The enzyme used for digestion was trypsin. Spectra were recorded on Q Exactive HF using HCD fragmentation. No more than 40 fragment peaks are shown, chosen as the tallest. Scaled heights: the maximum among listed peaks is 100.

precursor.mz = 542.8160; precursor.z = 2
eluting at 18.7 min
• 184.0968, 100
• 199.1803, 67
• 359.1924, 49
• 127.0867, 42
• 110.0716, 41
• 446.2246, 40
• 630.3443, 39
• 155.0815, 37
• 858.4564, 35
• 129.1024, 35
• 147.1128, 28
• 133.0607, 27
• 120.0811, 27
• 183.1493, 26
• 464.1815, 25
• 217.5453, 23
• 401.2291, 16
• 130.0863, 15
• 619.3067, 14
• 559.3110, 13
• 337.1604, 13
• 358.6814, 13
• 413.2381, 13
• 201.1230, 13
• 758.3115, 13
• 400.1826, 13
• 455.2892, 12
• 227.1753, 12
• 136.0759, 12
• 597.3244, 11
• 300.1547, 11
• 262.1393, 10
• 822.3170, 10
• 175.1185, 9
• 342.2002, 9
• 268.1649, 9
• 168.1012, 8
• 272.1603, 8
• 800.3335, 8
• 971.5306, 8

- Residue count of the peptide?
  The peptide is 9 residues long.

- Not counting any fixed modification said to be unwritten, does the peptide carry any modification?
  Yes, this peptide has succinylation on K3.

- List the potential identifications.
  LLK(+100.02)AISPDK - 99%

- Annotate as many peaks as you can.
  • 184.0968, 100 unassigned
• 199.1803, 67 a2
• 359.1924, 49 y3
• 127.0867, 42 unassigned
• 110.0716, 41 unassigned
• 446.2246, 40 y4
• 630.3443, 39 y6
• 155.0815, 37 unassigned
• 858.4564, 35 y7
• 129.1024, 35 y1-H2O
• 147.1128, 28 y1
• 133.0607, 27 unassigned
• 120.0811, 27 unassigned
• 183.1493, 26 unassigned
• 464.1815, 25 unassigned
• 217.5453, 23 unassigned
• 401.2291, 16 unassigned
• 130.0863, 15 y1-NH3
• 619.3067, 14 unassigned
• 559.3110, 13 y5
• 337.1604, 13 unassigned
• 358.6814, 13 unassigned
• 413.2381, 13 int. LK(+100.02)A
• 201.1230, 13 unassigned
• 758.3115, 13 unassigned
• 400.1826, 13 unassigned
• 455.2892, 12 b3
• 227.1753, 12 b2
• 136.0759, 12 unassigned
• 597.3244, 11 unassigned
• 300.1547, 11 unassigned
• 262.1393, 10 y2
• 822.3170, 10 unassigned
• 175.1185, 9 unassigned
• 342.2002, 9 unassigned
• 268.1649, 9 unassigned
• 168.1012, 8 unassigned
• 272.1603, 8 int. AIS
• 800.3335, 8 unassigned
• 971.5306, 8 unassigned

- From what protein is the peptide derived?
  NAD(P) transhydrogenase, mitochondrial (Nnt, Q61941), residues 395 to 403.

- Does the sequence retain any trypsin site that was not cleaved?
  The peptide contains none.